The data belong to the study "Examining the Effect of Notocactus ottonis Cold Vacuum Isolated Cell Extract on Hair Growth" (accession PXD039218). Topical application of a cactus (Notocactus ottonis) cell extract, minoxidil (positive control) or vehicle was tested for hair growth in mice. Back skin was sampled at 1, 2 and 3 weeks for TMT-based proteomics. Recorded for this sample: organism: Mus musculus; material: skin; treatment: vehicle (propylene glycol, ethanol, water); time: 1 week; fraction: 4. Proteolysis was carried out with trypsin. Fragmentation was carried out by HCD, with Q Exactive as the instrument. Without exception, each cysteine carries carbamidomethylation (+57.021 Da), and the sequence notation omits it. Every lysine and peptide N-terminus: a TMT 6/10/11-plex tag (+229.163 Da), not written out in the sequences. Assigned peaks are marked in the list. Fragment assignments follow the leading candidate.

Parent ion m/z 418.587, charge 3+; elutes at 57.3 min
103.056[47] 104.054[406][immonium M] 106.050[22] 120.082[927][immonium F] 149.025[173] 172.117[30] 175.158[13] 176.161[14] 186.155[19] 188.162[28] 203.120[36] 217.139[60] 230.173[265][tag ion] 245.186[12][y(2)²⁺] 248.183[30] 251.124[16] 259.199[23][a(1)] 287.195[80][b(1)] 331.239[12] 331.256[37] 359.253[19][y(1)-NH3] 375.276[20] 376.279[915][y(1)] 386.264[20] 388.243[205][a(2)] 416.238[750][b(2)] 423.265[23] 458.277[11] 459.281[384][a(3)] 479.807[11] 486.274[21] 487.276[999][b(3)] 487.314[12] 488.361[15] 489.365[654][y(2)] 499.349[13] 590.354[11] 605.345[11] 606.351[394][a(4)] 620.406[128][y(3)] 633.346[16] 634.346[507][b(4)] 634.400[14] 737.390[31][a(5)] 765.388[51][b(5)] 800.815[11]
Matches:
#1 GEAFMLK	secure
Modified residues: only the fixed ones
Intensity explained: 90%
Cleavages seen: 6 of 6
Observed mass: 1252.739 Da
Order taken from the database: none